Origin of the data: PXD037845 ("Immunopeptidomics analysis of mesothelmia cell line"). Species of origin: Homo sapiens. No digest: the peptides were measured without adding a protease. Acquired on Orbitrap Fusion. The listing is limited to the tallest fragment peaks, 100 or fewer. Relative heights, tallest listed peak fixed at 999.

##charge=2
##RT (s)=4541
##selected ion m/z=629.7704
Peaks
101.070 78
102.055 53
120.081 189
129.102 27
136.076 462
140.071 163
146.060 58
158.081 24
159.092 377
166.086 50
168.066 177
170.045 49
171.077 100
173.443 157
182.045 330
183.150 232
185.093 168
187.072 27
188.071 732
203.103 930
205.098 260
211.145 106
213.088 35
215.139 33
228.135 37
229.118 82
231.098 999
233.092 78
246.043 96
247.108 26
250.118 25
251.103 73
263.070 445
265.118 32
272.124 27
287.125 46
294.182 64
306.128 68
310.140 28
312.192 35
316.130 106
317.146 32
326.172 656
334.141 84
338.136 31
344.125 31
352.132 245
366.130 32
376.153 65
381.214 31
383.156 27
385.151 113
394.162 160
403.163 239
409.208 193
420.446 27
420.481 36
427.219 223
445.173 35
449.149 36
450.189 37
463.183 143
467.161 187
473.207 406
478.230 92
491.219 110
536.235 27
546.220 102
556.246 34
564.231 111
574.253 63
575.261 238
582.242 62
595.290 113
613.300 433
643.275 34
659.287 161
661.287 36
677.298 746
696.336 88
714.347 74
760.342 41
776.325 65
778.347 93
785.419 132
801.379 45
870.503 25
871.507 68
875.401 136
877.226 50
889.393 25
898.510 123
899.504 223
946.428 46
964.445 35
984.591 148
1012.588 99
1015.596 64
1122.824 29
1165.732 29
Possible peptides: {"TEYSTPIDM(ox)W": "very strong, 99%"}
Mods: oxidation on M9
Molecular formula: C56H79N11O20S
Calculated monoisotopic mass: 1257.5224 Da
Error: +3.1 ppm
Share of listed intensity explained: 53%
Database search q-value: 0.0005
Source protein: Cyclin-dependent kinase 18 (CDK18, Q07002)
Protein positions: 316-325
Taxon: Homo sapiens
Neutral mass: 1257.526 Da
Order not fixed by the main ion series: T1-E2, P6-I7
Fragment ions: 102.06: imm. E, 136.08: imm. Y, 159.09: imm. W, 203.10: a2, 205.10: y1, 213.09: b2-18, 231.10: b2, 294.18: internal TPI-18, 312.19: internal TPI, 326.17: internal PID, 352.13: y2, 376.15: b3-18, 394.16: b3, 403.16: y3-64, 427.22: internal TPID, 449.15: y3-18, 463.18: b4-18, 467.16: y3, 473.21: internal PIDM(ox), 564.23: b5-18, 582.24: b5, 613.30: y5-64, 659.29: y5-18, 661.29: b6-18, 677.30: y5, 714.35: y6-64, 760.34: y6-18, 778.35: y6, 801.38: y7-64, 889.39: b8-18, 964.45: y8-64